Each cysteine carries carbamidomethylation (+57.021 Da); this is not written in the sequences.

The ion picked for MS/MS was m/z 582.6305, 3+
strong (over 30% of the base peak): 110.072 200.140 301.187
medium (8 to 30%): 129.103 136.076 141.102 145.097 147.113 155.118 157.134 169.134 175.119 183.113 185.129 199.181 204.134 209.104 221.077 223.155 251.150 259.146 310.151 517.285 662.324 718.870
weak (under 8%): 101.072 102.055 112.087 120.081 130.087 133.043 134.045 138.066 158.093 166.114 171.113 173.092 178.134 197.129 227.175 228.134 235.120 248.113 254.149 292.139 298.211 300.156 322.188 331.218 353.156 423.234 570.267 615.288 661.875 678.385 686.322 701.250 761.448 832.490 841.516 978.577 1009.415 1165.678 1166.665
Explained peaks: y1 +R 175.119, y2 +R 331.218, y2^2+ 166.114, y4 +GE 517.285, y4^2+ 259.146, y9^2+ 570.267, y11^2+ +AL 662.324, y12^2+ +I 718.870, b2 +TA 173.092, b3 +H 310.151, b4 +I 423.234, y1-NH3 158.093, y5-NH3 615.288, y6-NH3 686.322, y8-NH3 1009.415, b3-H2O 292.139, a2 145.097, internal-IAL 298.211, internal-AHI 322.188, imm(E) 102.055, imm(H) 110.072, imm(R-NH3) 112.087, imm(C(cam)) 133.043, imm(Y) 136.076
Possible sequences:
* TAHIALLCYADGERR: very strong
Modifications: only the fixed ones
Calculated mass: 1744.8679 Da
Precursor mass error: +1.0 ppm
Taxon: Bordetella bronchiseptica
Precursor neutral mass: 1744.870 Da
Stretches of unproven order: T1-A2, A5-L6, L7-D11, G12-E13

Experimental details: Sample source (organism): Bordetella bronchiseptica. Sample details: material: cells; medium: Stainer-Scholte medium. Protein cleavage by trypsin. Instrument used: Q Exactive.